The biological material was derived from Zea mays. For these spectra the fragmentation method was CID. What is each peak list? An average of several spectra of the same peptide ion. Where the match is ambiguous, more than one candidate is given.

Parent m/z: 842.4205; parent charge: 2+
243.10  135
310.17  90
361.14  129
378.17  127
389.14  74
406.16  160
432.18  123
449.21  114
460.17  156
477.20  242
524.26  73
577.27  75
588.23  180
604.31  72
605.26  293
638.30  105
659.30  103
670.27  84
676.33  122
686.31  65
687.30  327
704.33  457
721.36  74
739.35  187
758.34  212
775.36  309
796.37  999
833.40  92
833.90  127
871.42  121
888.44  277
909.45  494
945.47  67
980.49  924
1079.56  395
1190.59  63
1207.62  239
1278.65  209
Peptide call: GNAYAQVAIGTNDVYK (confidence 99%)
Modified residues: none
Formula: C74H114N20O25
Order not fixed by the main ion series: G1-A3, D13-V14, Y15-K16
Identified fragments: y2 = 310.17, y4 = 524.26, y5 = 638.30, y6 = 739.35, y7 = 796.37, y8 = 909.45, y9 = 980.49, y10 = 1079.56, y11 = 1207.62, y11++ = 604.31, y12 = 1278.65, y13++ = 721.36, b3 = 243.10, b4 = 406.16, b5 = 477.20, b6 = 605.26, b7 = 704.33, b8 = 775.36, b9 = 888.44, b10 = 945.47, y11-NH3 = 1190.59, b4-NH3 = 389.14, b5-NH3 = 460.17, b6-NH3 = 588.23, b7-H2O = 686.31, b7-NH3 = 687.30, b8-NH3 = 758.34, b9-NH3 = 871.42, a4 = 378.17, a5 = 449.21, a6 = 577.27, a7 = 676.33, precursor-H2O++ = 833.40, precursor-NH3++ = 833.90